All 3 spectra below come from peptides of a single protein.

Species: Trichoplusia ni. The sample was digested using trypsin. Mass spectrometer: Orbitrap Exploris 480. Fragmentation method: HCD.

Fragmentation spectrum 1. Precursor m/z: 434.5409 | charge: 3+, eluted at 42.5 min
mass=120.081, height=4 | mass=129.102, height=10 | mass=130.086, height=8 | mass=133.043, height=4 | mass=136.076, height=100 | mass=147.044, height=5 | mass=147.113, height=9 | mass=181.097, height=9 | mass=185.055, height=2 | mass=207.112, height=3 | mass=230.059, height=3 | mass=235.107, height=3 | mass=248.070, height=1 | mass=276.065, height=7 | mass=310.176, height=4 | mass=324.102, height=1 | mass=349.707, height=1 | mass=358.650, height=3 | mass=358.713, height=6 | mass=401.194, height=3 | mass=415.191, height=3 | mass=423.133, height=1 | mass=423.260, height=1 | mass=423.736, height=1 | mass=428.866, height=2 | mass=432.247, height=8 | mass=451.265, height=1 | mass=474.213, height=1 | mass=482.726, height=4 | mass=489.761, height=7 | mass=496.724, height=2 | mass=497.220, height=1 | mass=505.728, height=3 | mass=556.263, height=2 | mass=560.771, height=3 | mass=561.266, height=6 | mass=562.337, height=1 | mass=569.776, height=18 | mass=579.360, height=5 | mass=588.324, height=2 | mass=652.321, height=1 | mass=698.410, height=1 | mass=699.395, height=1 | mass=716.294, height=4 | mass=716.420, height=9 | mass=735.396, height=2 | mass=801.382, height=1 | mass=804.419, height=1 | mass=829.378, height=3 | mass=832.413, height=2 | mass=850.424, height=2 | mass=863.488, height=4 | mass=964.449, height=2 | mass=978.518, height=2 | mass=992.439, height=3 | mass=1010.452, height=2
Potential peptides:
  YC[Carbamidomethyl]DFHRLYK - 99%
What each peak is: imm. F (120.081), y1-H2O (129.102), y1-NH3 (130.086), imm. C(cam) (133.043), imm. Y (136.076), y1 (147.113), internal C[Carbamidomethyl]D-CO (248.070), internal C[Carbamidomethyl]D (276.065), y2 (310.176), b2 (324.102), y5++ (358.713), internal C[Carbamidomethyl]DF (423.133), y3 (423.260), y6-NH3++ (423.736), precursor-NH3+++ (428.866), y6++ (432.247), y7++ (489.761), b7++ (496.724), internal DFHR (556.263), y8-H2O++ (560.771), y8-NH3++ (561.266), y4-NH3 (562.337), y8++ (569.776), y4 (579.360), y5-NH3 (699.395), y5 (716.420), y6 (863.488), a7 (964.449), y7 (978.518), b7 (992.439)

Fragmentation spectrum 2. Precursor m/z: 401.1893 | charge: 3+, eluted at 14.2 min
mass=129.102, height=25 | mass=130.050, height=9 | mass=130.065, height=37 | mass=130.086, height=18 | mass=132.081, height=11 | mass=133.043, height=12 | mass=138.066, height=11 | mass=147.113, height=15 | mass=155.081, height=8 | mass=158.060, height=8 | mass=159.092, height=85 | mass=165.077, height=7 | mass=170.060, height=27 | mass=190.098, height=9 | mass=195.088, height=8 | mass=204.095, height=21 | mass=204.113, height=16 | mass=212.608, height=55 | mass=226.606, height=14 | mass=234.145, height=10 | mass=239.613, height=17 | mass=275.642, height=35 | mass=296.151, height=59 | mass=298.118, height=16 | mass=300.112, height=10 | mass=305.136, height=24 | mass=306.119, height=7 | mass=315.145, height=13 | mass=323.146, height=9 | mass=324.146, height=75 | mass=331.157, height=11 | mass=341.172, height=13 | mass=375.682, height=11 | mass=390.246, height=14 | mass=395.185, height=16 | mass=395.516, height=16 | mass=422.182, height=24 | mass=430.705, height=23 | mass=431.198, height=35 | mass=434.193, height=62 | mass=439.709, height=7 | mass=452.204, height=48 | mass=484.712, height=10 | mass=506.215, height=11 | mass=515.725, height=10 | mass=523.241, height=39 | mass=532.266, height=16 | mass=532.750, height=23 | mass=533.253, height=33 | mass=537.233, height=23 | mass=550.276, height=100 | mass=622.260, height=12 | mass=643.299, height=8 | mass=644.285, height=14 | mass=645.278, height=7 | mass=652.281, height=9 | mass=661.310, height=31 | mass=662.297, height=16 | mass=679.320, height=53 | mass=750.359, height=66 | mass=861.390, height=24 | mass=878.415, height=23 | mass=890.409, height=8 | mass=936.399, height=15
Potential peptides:
  HWQAEC[Carbamidomethyl]RSK - 99%
What each peak is: y1-H2O (129.102), y1-NH3 (130.086), imm. C(cam) (133.043), y1 (147.113), imm. W (159.092), b3++ (226.606), y2 (234.145), y4++ (275.642), a2 (296.151), internal WQ (315.145), b2 (324.146), y5-H2O++ (331.157), y6++ (375.682), y3 (390.246), precursor-H2O+++ (395.185), precursor-NH3+++ (395.516), y7-H2O++ (430.705), y7-NH3++ (431.198), b3-H2O (434.193), y7++ (439.709), b3 (452.204), b7++ (484.712), b4-NH3 (506.215), b4 (523.241), y4-H2O (532.266), y8++ (532.750), y4-NH3 (533.253), y4 (550.276), b5 (652.281), y5-H2O (661.310), y5-NH3 (662.297), y5 (679.320), y6 (750.359), y7-NH3 (861.390), y7 (878.415)

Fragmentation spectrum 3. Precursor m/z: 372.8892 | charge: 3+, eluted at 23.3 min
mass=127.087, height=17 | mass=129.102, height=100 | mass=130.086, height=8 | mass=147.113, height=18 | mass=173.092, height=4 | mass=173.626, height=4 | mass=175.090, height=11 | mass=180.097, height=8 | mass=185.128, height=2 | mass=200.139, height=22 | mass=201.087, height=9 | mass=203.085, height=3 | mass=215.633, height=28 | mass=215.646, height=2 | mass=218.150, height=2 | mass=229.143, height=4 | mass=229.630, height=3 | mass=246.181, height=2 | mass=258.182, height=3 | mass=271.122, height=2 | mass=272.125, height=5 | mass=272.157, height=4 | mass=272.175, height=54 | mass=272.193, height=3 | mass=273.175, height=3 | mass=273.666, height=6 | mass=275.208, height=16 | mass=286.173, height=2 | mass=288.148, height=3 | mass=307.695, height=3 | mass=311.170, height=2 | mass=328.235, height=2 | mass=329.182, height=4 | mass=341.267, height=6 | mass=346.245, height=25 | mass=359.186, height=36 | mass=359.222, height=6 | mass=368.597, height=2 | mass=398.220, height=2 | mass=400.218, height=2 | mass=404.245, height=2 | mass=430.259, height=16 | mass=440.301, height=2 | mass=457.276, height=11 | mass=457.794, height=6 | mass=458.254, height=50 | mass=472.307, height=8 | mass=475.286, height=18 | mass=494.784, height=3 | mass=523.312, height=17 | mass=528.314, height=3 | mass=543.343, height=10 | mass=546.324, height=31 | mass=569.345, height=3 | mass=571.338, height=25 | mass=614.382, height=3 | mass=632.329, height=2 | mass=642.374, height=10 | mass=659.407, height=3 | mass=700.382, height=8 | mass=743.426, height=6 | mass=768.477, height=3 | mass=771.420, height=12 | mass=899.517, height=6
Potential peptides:
  AMRVIAEAKK - 99%
What each peak is: y1-H2O (129.102), y1-NH3 (130.086), y1 (147.113), internal AE-CO (173.092), y3++ (173.626), a2 (175.090), b3++ (180.097), internal IA (185.128), internal AK (200.139), internal AE (201.087), b2 (203.085), y4-H2O++ (229.143), b4++ (229.630), y2-NH3 (258.182), internal AEA (272.125), y5++ (273.666), y2 (275.208), b5++ (286.173), internal MR (288.148), internal EAK-H2O (311.170), y3-H2O (328.235), internal EAK (329.182), y3 (346.245), b3 (359.186), internal AEAK (400.218), a4 (430.259), internal RVIA (440.301), y4-H2O (457.276), y8++ (457.794), b4 (458.254), y4 (475.286), y9++ (523.312), y5-H2O (528.314), a5 (543.343), y5 (546.324), b5 (571.338), a6 (614.382), b6 (642.374), y6 (659.407), a7 (743.426), b7 (771.420)

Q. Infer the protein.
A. Nuclear pore complex protein Nup85 (LOC113492237, A0A7E5VAW0).

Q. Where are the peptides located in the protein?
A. HWQAECRSK (269-277), AMRVIAEAKK (459-468), YCDFHRLYK (550-558).

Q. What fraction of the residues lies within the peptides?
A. Of 652 residues, they cover 28 (4%).